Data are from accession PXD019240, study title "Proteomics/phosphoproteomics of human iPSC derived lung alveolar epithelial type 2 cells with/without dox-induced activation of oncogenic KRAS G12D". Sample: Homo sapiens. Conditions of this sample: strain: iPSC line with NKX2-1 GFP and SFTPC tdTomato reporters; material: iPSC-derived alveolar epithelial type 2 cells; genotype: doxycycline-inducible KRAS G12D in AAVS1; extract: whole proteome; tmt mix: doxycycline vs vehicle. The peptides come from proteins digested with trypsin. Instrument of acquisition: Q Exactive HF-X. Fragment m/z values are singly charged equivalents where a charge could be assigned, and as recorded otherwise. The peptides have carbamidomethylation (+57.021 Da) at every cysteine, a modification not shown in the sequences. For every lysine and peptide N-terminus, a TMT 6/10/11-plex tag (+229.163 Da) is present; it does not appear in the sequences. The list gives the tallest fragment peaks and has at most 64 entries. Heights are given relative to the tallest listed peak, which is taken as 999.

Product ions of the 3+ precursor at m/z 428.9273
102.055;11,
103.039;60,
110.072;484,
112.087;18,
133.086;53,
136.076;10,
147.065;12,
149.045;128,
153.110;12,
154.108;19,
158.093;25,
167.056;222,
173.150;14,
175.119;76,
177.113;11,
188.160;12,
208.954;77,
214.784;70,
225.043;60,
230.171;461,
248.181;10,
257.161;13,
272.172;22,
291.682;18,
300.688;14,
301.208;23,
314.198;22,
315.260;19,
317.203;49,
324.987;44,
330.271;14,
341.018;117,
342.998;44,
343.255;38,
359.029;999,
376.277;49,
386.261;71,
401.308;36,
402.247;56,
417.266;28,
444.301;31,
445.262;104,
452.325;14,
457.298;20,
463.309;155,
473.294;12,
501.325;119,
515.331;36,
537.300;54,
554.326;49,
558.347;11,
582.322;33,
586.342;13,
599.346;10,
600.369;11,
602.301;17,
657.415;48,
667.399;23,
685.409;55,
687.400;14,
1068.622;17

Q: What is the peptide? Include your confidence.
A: LTGPSHSK
Probability correct: 99%

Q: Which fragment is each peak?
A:
mz,ion
110.072,immonium H
230.171,cleaved tag
463.309,y2+
501.325,b3+
685.409,b5+
376.277,y1+
657.415,a5+
343.255,b1+
444.301,b2+
667.399,b5-H2O+
315.260,a1+
291.682,y3-H2O++
687.400,y4+
300.688,y3++
600.369,y3+

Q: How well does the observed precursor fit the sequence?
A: The deviation from the calculated m/z of 428.9274 is -0.2 ppm.

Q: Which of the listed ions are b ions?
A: b1, b2, b3 and b5.

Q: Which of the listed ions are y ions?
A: y1, y2, y3 and y4.